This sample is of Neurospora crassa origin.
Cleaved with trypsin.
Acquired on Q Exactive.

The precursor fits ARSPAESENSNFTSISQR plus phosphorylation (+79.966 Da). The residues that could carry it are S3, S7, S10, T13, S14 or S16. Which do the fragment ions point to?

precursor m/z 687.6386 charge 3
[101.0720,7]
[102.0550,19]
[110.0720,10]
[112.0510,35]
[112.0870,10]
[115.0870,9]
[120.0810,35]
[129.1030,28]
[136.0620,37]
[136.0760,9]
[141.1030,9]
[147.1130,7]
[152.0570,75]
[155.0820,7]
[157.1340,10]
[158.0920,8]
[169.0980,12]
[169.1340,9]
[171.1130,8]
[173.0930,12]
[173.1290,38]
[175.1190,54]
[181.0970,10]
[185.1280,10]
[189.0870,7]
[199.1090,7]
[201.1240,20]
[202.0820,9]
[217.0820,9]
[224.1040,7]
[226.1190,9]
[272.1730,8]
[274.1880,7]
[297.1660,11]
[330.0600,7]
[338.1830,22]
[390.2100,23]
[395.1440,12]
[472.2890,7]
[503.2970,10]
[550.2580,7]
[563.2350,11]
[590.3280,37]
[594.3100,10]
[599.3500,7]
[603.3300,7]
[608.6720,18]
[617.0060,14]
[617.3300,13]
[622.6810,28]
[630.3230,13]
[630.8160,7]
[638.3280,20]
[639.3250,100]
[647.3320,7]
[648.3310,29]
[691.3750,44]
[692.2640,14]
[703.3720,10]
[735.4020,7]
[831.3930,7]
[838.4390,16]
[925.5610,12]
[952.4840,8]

When tested against b3 at 395.1440 and b5 at 563.2350, the placement at S3 holds and the placement at S7 does not. Ion(s) b3 at 395.1440 and b5 at 563.2350: match for S3, no match for S10. Ion(s) b3 at 395.1440, y6 at 691.3750 and y7 at 838.4390: match for S3, no match for T13. It is on S3, making the peptide ARS[Phospho]PAESENSNFTSISQR.

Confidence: high
Peaks accounted for:
101.0720	immonium Q
102.0550	immonium E
112.0870	immonium R-NH3
120.0810	immonium F
158.0920	y1-NH3
175.1190	y1
297.1660	b3-H3PO4
390.2100	y3
395.1440	b3
503.2970	y4
563.2350	b5
590.3280	y5
691.3750	y6
838.4390	y7
952.4840	y8